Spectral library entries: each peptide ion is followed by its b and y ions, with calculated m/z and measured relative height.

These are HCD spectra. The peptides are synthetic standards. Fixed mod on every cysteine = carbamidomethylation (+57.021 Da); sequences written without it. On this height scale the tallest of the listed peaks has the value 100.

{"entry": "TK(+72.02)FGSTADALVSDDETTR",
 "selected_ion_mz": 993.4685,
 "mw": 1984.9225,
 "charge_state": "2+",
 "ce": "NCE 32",
 "mass": [175.119, 276.167, 302.171, 377.214, 449.239, 506.257, 506.261, 518.251, 593.293, 621.284, 694.341, 736.311, 765.378, 823.343, 842.887, 922.411, 942.945, 1035.495, 1064.526, 1106.532, 1221.559, 1250.626, 1292.596, 1393.644, 1480.676, 1480.680, 1537.698, 1684.766],
 "ab": [18, 10, 100, 10, 27, 24, 24, 1, 3, 25, 1, 7, 1, 73, 3, 35, 1, 24, 4, 25, 25, 1, 22, 22, 11, 11, 27, 25],
 "assignment": ["y(1)", "y(2)", "b(2)", "y(3)", "b(3)", "y(4)", "b(4)", "y(9)(2+)", "b(5)", "y(5)", "b(6)", "y(6)", "b(7)", "y(7)", "y(16)(2+)", "y(8)", "y(17)(2+)", "y(9)", "b(10)", "y(10)", "y(11)", "b(12)", "y(12)", "y(13)", "y(14)", "b(14)", "y(15)", "y(16)"]}

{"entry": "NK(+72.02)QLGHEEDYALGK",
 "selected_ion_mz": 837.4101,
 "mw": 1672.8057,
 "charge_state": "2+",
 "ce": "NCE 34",
 "mass": [147.113, 204.134, 315.166, 317.218, 388.255, 443.225, 551.319, 562.254, 666.346, 750.389, 795.388, 879.432, 924.431, 1008.474, 1061.490, 1118.511, 1123.501, 1231.595, 1286.565, 1357.602, 1359.654, 1470.686],
 "ab": [29, 100, 97, 50, 19, 47, 26, 43, 12, 10, 23, 15, 19, 11, 12, 56, 42, 38, 20, 48, 9, 11],
 "assignment": ["y(1)", "y(2)", "b(2)", "y(3)", "y(4)", "b(3)", "y(5)", "b(9)(2+)", "y(6)", "b(6)", "y(7)", "b(7)", "y(8)", "b(8)", "y(9)", "y(10)", "b(9)", "y(11)", "b(10)", "b(11)", "y(12)", "b(12)"]}

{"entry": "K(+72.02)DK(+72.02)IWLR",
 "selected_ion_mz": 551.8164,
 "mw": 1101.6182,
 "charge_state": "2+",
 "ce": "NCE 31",
 "mass": [175.119, 288.203, 316.150, 394.245, 408.219, 464.761, 474.282, 516.266, 587.366, 629.350, 787.482, 902.509, 928.514],
 "ab": [100, 50, 25, 1, 3, 1, 95, 89, 43, 20, 62, 83, 5],
 "assignment": ["y(1)", "y(2)", "b(2)", "y(5)(2+)", "b(5)(2+)", "b(6)(2+)", "y(3)", "b(3)", "y(4)", "b(4)", "y(5)", "y(6)", "b(6)"]}

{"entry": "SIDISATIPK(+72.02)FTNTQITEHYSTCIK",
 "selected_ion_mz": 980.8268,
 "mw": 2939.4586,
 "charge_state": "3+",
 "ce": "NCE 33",
 "mass": [147.113, 201.123, 316.150],
 "ab": [24, 55, 100],
 "assignment": ["y(1)", "b(2)", "b(3)"]}

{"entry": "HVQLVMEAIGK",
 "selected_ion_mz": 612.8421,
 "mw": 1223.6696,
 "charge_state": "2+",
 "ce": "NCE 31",
 "mass": [147.113, 204.134, 237.135, 259.153, 317.218, 354.697, 365.193, 374.207, 388.255, 419.218, 478.277, 517.298, 539.789, 544.313, 577.346, 648.339, 708.386, 747.407, 837.429, 860.491, 908.466, 988.550, 1021.550, 1087.618],
 "ab": [100, 73, 89, 3, 15, 3, 17, 1, 6, 6, 7, 14, 14, 15, 26, 16, 11, 10, 26, 21, 41, 34, 12, 23],
 "assignment": ["y(1)", "y(2)", "b(2)", "y(5)(2+)", "y(3)", "b(6)(2+)", "b(3)", "y(7)(2+)", "y(4)", "b(7)(2+)", "b(4)", "y(5)", "b(10)(2+)", "y(10)(2+)", "b(5)", "y(6)", "b(6)", "y(7)", "b(7)", "y(8)", "b(8)", "y(9)", "b(9)", "y(10)"]}

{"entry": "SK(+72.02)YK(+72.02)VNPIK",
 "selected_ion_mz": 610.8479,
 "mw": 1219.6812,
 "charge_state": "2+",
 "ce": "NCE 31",
 "mass": [147.113, 260.197, 288.155, 326.171, 357.250, 451.219, 467.274, 471.293, 567.332, 570.361, 651.335, 750.403, 770.477, 864.446, 933.540, 961.499],
 "ab": [37, 8, 72, 4, 43, 18, 5, 24, 6, 19, 13, 5, 34, 2, 100, 1],
 "assignment": ["y(1)", "y(2)", "b(2)", "b(4)(2+)", "y(3)", "b(3)", "y(7)(2+)", "y(4)", "y(8)(2+)", "y(5)", "b(4)", "b(5)", "y(6)", "b(6)", "y(7)", "b(7)"]}

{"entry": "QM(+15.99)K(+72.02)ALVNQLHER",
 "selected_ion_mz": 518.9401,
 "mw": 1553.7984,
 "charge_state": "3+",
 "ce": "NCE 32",
 "mass": [175.119, 221.114, 276.101, 277.656, 304.162, 341.685, 398.707, 441.220, 448.241, 476.217, 501.258, 504.783, 540.301, 547.254, 554.305, 640.359, 660.339, 682.363, 713.877, 759.407, 796.406, 895.474, 1001.508, 1008.559, 1079.596],
 "ab": [68, 12, 29, 10, 29, 16, 50, 100, 52, 11, 22, 35, 29, 22, 60, 45, 22, 42, 1, 8, 68, 28, 1, 9, 9],
 "assignment": ["y(1)", "y(3)(2+)", "b(2)", "y(4)(2+)", "y(2)", "y(5)(2+)", "y(6)(2+)", "y(3)", "y(7)(2+)", "b(3)", "b(8)(2+)", "y(8)(2+)", "y(9)(2+)", "b(4)", "y(4)", "y(10)(2+)", "b(5)", "y(5)", "y(11)(2+)", "b(6)", "y(6)", "y(7)", "b(8)", "y(8)", "y(9)"]}